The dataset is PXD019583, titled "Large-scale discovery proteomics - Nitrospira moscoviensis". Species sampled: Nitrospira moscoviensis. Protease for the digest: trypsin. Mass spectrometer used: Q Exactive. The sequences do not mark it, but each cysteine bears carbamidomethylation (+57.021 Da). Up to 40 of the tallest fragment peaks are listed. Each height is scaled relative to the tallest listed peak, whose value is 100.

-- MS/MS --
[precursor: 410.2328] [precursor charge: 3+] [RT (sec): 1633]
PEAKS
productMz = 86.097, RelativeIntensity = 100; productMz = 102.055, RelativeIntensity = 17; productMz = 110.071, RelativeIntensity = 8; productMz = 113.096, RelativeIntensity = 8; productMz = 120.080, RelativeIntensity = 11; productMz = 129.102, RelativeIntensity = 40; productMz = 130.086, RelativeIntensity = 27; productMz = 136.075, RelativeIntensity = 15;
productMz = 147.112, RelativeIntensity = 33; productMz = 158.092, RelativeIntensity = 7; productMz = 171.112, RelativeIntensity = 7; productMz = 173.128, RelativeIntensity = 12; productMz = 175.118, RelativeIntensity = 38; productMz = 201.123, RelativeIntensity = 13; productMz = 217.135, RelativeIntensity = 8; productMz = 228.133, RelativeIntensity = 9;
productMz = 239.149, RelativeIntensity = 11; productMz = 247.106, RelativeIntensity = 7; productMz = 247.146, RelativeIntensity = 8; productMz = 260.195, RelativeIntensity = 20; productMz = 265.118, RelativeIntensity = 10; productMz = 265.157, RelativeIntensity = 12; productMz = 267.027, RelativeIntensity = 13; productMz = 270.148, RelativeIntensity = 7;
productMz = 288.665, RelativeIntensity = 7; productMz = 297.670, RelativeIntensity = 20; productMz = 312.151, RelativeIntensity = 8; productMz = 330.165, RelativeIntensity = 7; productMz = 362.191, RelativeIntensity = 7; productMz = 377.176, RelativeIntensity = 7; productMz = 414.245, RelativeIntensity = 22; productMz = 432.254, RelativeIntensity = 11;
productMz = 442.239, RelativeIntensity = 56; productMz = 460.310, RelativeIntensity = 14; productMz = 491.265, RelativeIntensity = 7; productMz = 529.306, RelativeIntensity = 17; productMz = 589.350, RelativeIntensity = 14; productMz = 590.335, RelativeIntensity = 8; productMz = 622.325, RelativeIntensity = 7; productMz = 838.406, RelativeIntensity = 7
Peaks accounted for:
ion	m/z
y_1 +K	147.11
y_2 +L	260.20
y_4 +SL	460.31
y_5 +E	589.35
b_4	442.24
b_5²⁺ +P	270.15
y_1-H2O	129.10
y_1-NH3	130.09
b_2-NH3	239.15
b_2-NH3²⁺	120.08
b_6-H2O	622.33
b_8-H2O	838.41
a_4	414.25
internal SL-CO	173.13
internal SL	201.12
internal ESL-H2O	312.15
internal ESL	330.17
immonium L/I	86.10
immonium E	102.06
Sequence: VRGEPTESLLK
Estimated confidence: very high, 99%
Formula: C53H93N15O18
Error: -4.7 ppm
Backbone bonds with an ion: 6 of 10
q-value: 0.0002
Protein's organism: Nitrospira moscoviensis